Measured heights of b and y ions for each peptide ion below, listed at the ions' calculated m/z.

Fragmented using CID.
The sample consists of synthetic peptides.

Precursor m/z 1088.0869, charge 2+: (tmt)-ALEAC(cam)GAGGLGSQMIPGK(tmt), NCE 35
376.28/110 = y1
414.29/50 = b2
433.30/20 = y2
530.35/1000 = y3
543.33/120 = b3
614.37/90 = b4
643.43/120 = y4
774.47/150 = y5
831.42/70 = b6
902.53/190 = y6
937.99/20 = y17++
959.48/80 = b8
989.57/50 = y7
1016.50/110 = b9
1046.59/140 = y8
1129.59/150 = b10
1159.67/30 = y9
1186.61/60 = b11
1216.69/60 = y10
1273.64/160 = b12
1344.75/20 = y12
1401.70/130 = b13
1532.74/190 = b14
1561.80/40 = y14
1632.84/70 = y15
1645.82/680 = b15
1761.88/30 = y16
1799.90/10 = b17
1874.97/10 = y17

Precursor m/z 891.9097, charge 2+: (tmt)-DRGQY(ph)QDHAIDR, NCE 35
345.20/100 = b1
403.23/30 = y3
474.27/40 = y4
501.30/50 = b2
558.32/20 = b3
611.33/1000 = y5
613.25/20 = y9++
655.28/50 = b8++
686.38/40 = b4
690.80/80 = b9++
719.81/280 = y11++
726.35/40 = y6
747.34/70 = b10++
804.85/70 = b11++
854.41/70 = y7
1057.47/40 = b6
1097.44/10 = y8
1172.49/790 = b7
1282.52/70 = y10
1309.55/30 = b8
1438.62/110 = y11
1493.67/30 = b10
1608.70/280 = b11

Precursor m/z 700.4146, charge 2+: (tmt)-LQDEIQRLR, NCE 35
288.20/38 = y2
343.25/94 = b1
407.75/19 = y6++
444.30/19 = y3
471.31/94 = b2
529.29/57 = y8++
556.82/151 = b7++
572.36/19 = y4
586.34/1000 = b3
613.36/283 = b8++
685.45/132 = y5
715.38/170 = b4
814.49/528 = y6
828.47/76 = b5
929.52/38 = y7
956.53/57 = b6
1057.57/19 = y8
1112.63/57 = b7
1225.71/113 = b8